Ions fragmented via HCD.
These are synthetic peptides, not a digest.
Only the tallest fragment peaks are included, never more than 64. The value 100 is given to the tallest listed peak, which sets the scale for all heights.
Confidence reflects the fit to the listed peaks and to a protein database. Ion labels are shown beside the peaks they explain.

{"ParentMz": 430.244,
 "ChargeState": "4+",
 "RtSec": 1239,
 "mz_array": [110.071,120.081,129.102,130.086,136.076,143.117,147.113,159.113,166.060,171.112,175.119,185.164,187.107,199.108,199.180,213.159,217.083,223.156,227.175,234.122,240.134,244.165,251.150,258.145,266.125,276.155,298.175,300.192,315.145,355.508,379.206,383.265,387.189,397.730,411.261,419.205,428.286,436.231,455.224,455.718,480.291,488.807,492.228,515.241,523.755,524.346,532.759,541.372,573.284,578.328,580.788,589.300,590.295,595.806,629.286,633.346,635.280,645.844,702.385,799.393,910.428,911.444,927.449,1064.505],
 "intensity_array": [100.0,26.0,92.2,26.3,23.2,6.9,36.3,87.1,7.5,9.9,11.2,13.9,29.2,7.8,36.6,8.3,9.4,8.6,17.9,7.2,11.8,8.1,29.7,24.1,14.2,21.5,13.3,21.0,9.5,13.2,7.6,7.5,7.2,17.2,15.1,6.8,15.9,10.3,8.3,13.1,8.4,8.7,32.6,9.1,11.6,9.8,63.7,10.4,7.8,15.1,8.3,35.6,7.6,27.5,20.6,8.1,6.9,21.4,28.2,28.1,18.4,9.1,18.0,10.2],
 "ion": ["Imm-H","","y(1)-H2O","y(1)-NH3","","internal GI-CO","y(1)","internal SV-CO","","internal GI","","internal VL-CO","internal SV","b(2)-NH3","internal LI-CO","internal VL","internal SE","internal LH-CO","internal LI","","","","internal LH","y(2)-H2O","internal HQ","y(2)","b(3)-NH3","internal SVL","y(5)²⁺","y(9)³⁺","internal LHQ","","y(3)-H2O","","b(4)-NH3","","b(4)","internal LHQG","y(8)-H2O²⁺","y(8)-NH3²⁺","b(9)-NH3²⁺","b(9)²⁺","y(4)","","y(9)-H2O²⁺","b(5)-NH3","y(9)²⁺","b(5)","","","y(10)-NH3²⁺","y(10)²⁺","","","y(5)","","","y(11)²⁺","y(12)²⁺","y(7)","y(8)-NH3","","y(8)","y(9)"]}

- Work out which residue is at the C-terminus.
  K (lysine).

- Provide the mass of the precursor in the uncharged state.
  Using (m/z − 1.00728) × 4, the mass is 1716.947 Da.

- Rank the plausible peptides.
  KSVLILHQGIHSEEK
Reliability: 99%
Lower-ranked matches: none found

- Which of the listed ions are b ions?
  b4, b5 and b9.

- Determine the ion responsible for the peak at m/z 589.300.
  The ion observed at m/z 589.300 is y(10)²⁺. It represents the last 10 residues (LHQGIHSEEK), charge 2+.

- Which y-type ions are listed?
  y1, y2, y4, y5, y7, y8, y9, y10, y11 and y12.